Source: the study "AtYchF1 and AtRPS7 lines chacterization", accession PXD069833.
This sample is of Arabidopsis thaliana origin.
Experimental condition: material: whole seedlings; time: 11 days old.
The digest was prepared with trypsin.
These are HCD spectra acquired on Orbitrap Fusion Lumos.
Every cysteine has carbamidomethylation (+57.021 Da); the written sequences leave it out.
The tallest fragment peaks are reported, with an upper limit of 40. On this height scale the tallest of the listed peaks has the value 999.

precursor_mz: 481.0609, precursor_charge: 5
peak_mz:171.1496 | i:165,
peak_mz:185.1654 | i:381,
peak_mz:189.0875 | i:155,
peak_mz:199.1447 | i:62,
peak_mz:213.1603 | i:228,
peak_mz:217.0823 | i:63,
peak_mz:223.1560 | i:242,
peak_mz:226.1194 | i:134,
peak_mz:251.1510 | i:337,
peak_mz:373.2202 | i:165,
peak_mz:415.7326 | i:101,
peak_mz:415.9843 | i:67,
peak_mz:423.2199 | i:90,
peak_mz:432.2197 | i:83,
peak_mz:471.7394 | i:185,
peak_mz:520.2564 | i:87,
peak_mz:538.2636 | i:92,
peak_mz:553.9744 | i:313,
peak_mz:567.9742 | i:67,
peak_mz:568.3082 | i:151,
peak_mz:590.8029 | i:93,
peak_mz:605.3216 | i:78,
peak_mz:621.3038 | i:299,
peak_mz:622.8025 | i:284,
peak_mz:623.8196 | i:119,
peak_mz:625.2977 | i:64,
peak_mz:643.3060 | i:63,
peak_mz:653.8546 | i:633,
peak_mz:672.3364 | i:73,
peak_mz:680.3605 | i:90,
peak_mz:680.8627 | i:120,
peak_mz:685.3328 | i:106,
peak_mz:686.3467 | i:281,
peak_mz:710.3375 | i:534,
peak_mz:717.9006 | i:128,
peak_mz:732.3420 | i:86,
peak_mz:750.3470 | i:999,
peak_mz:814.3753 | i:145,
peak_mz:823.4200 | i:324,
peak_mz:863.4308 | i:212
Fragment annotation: 605.3216 is y12++, 653.8546 is y13++ +P, 717.9006 is y14++ +K, 553.9744 is y16+++ +PQ, 199.1447 is b2 +VV, 643.3060 is b6, 568.3082 is y11-NH3++, 538.2636 is b5-H2O, 625.2977 is b6-H2O, 171.1496 is a2, 226.1194 is internal PGA
Best hit: VVDQNSVPQKPGAASSSHLRPAR
Confidence: very likely, 90%
Modified residues: none | Molecular formula: C101H169N35O33 | Calculated monoisotopic mass: 2400.2622 Da | Precursor error: +2.5 ppm | Intensity explained: 24% | Cleavages seen: 6 of 22 | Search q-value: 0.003 | From protein: Expressed protein (At2g33845, Q8RYC3) | Position in protein: 76-98 | Species: Arabidopsis thaliana | Observed mass: 2400.268 Da